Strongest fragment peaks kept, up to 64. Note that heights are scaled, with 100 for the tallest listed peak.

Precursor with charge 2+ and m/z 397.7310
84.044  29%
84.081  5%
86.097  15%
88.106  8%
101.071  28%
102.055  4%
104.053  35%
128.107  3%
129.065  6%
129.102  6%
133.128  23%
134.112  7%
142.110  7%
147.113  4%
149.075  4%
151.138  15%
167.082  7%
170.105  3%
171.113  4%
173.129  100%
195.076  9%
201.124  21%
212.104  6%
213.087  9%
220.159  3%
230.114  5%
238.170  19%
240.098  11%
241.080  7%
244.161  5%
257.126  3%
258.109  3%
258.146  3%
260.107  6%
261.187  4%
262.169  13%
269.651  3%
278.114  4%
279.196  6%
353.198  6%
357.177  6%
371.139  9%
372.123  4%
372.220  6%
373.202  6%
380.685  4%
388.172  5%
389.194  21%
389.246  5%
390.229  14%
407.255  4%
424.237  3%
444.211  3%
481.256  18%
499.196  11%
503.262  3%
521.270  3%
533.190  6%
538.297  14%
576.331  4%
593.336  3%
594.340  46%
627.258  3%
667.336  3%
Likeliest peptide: TVLGADSK(+4.03)
Est. probability: 99%
Close rivals: n/a
Mods: a SILAC label on K8
Theoretical neutral mass: 793.4483 Da
Precursor error: -1.1 ppm
Bond coverage: 6 of 7
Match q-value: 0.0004
Source protein: Holliday junction recognition protein (HJURP, Q8NCD3)
Organism: Homo sapiens
Stretches of unproven order: T1-V2
Peak labels:
mz,ion
86.097,Imm-L/I
133.128,y1-H2O
134.112,y1-NH3
151.138,y1
173.129,a2
201.124,b2
220.159,y2-H2O
238.170,y2
353.198,y3
357.177,internal LGAD
424.237,y4
481.256,y5
576.331,y6-H2O
594.340,y6

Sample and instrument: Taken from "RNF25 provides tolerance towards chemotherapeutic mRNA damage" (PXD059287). Sample species: Homo sapiens. Experimental condition: strain: HAP1; material: cells; dose: 5 µM; time: 4 hours; extract: diGly (ubiquitin remnant) peptide enrichment. The digest was prepared with trypsin. Instrument: Q Exactive Plus; fragmentation: HCD.